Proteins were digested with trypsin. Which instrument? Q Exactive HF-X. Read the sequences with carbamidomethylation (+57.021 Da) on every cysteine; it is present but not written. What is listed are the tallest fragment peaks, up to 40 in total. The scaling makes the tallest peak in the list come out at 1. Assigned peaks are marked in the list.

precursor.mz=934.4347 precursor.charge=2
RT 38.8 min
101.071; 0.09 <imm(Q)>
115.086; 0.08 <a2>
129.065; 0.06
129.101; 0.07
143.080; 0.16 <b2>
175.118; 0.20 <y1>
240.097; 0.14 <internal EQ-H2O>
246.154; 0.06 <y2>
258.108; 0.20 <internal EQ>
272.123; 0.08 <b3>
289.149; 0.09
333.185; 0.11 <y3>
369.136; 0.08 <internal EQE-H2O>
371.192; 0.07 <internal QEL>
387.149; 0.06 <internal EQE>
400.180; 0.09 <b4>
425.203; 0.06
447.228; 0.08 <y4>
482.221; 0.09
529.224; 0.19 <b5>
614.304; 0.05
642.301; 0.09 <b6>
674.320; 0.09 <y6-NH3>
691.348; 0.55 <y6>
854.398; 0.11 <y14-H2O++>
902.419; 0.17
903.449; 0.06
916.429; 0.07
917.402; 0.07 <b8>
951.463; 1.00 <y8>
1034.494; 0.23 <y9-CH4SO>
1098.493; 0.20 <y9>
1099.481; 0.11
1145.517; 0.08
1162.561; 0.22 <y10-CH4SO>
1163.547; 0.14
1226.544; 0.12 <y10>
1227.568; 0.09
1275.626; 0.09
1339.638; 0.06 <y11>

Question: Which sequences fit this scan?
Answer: AAEQELQM[+15.9949]PYPFNSAR
Certainty: 99%